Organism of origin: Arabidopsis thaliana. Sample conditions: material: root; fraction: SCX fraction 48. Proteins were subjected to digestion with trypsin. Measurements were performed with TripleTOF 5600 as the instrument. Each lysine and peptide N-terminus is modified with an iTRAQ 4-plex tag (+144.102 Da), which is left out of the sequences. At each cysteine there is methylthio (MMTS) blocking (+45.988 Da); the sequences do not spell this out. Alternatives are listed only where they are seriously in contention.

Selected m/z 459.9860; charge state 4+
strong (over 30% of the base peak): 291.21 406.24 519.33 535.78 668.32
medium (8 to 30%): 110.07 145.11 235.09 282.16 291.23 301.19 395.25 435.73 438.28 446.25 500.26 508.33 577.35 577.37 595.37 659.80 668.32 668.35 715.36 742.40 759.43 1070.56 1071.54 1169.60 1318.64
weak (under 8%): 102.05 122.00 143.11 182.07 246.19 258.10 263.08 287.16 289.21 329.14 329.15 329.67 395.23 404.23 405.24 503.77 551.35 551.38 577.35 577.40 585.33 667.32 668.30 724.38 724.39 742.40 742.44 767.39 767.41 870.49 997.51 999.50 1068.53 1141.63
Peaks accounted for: {"y1 +K": 291.21, "y2 +D": 406.24, "y3 +I": 519.33, "y4 +C": 668.32, "y5 +V": 767.39, "b1 +H": 282.16, "b2 +L": 395.25, "b3 +L": 508.33, "b4 +S": 595.37, "b5 +M[Oxidation]": 742.40, "b6++ +Q": 435.73, "b7 +E": 999.50, "b7++": 500.26, "b8 +A": 1070.56, "b8++": 535.78, "b9 +V": 1169.60, "b10++ +C": 659.80, "b4-H2O": 577.35, "b5-H2O": 724.39, "cleaved tag": 145.11}
Peptide candidates:
  HLLSM[Oxidation]QEAVCIDK | 99%
Modifications: oxidation on M5
Molecular formula: C72[13C]6H133N19[15N]2O23S3
Calculated monoisotopic mass: 1835.9187 Da
Intensity explained: 61%
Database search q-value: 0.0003
Measured neutral mass: 1835.915 Da